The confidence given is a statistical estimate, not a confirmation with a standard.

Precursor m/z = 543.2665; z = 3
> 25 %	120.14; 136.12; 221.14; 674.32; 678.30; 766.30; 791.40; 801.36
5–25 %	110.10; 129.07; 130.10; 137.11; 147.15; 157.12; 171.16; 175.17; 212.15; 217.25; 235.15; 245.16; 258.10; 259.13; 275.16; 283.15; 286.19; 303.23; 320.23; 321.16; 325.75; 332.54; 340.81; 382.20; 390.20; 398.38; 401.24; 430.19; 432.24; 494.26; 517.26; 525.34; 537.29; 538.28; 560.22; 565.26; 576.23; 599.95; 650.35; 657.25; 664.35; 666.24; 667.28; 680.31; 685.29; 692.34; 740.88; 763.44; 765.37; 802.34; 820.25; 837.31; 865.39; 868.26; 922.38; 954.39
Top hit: FPNAPHYPQADGSVK
Probability: 0.99
Theoretical neutral mass: 1626.7791 Da
Mass error: -0.8 ppm
Backbone bonds with an ion: 8 of 14
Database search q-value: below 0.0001
Precursor neutral mass: 1626.778 Da
Stretches of unproven order: N3-A4, P5-H6, P8-Q9, A10-D11, G12-V14
Explained peaks:
136.12  Y immonium
120.14  F immonium
801.36  y_8
401.24  y_8(2+)
599.95  y_11(2+)
129.07  y_1-18
740.88  y_14(2+)
390.20  y_4
147.15  y_1
664.35  b_6
537.29  p-18(3+)
430.19  b_4
110.10  H immonium
576.23  y_6
245.16  b_2
802.34  y_8 isotope
217.25  a_2

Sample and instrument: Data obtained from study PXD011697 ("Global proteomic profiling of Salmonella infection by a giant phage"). In terms of species, the sample is from Salmonella phage SPN3US. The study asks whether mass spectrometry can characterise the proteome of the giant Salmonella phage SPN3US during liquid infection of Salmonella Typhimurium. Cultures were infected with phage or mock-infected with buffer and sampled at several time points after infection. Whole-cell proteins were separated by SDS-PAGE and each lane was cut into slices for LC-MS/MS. Experimental condition: material: cells; medium: M9CA medium with glucose. Cleavage enzyme: trypsin. Data acquired on Orbitrap Fusion Lumos. Fragment m/z values are accurate only to about 0.5.